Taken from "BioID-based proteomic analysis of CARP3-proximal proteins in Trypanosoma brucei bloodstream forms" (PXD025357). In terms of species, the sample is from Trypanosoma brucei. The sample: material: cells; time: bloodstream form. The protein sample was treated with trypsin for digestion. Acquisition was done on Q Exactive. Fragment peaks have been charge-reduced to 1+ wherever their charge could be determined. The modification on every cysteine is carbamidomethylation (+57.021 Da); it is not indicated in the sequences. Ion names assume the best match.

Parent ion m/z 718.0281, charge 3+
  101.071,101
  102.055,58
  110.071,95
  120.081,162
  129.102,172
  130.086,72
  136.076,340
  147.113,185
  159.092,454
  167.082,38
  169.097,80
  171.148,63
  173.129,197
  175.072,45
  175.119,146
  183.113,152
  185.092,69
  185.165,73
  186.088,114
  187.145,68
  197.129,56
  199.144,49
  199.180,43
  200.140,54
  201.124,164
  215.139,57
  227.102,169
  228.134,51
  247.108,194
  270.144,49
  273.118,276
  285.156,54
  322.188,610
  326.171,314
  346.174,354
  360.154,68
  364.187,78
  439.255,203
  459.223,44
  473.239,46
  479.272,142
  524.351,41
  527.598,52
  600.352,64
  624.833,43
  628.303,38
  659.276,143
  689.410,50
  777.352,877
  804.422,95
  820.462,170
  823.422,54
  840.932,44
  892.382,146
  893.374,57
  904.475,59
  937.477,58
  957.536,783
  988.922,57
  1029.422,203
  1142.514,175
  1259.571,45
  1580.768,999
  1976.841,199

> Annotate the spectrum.
* 175.119 = y1+ +R
* 322.188 = y2+ +F
* 777.352 = y7+
* 892.382 = y8+ +D
* 1029.422 = y9+ +H
* 1142.514 = y10+ +I
* 628.303 = y11++ +I
* 1580.768 = y14+ +PEV
* 201.124 = b2+ +LS
* 473.239 = b5+ +SGQ
* 183.113 = b2-H2O+
* 270.144 = b3-H2O+
* 173.129 = a2+
* 273.118 = internal SGQ
* 285.156 = internal GQV
* 326.171 = internal VPE
* 439.255 = internal PEVI
* 101.071 = Q immonium
* 102.055 = E immonium
* 110.071 = H immonium
* 120.081 = F immonium

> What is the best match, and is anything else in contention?
LSSGQVPEVIIHDPEGGDFR
Reliability: high
Runners-up: nothing close

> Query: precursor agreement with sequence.
We calculate m/z 718.0272, so the error is +1.3 ppm.

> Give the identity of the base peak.
The annotation at m/z 1580.768 is y14+, which stands for the last 14 residues (PEVIIHDPEGGDFR), charge 1+.

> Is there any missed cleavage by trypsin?
There are none.

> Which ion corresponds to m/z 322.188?
The peak at m/z 322.188 is assigned to y2+, which represents the last 2 residues (FR), charge 1+.